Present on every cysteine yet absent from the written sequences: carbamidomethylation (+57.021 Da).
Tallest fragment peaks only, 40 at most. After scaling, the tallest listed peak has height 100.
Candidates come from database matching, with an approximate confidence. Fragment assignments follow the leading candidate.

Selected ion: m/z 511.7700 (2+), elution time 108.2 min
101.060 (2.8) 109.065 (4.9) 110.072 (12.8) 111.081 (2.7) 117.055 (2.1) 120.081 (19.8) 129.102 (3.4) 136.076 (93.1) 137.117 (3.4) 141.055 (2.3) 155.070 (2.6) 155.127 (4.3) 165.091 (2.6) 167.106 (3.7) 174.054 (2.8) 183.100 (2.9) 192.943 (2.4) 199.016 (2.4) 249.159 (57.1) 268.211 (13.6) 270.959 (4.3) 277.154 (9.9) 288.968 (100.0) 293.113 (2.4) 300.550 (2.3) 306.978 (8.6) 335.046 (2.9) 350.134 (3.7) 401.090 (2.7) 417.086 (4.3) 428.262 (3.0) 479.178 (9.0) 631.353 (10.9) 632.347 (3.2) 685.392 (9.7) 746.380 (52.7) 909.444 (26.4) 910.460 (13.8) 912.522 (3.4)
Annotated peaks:
y5: 631.353
y6: 746.380
y7: 909.444
b2: 277.154
a2: 249.159
imm. Y: 136.076
Peptide: IYDDVKNR
P(correct): 0.90
Formula: C44H71N13O15 | Backbone bonds with an ion: 3 of 7 | Observed mass: 1021.525 Da | Order not fixed by the main ion series: D4-R8

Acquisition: Origin (species): Homo sapiens. Experimental condition: material: prostate tissue (FFPE); method: Super-SILAC spike-in, Q Exactive; extract: whole cell protein extract, FASP, SAX fractionated. Fragmentation by HCD.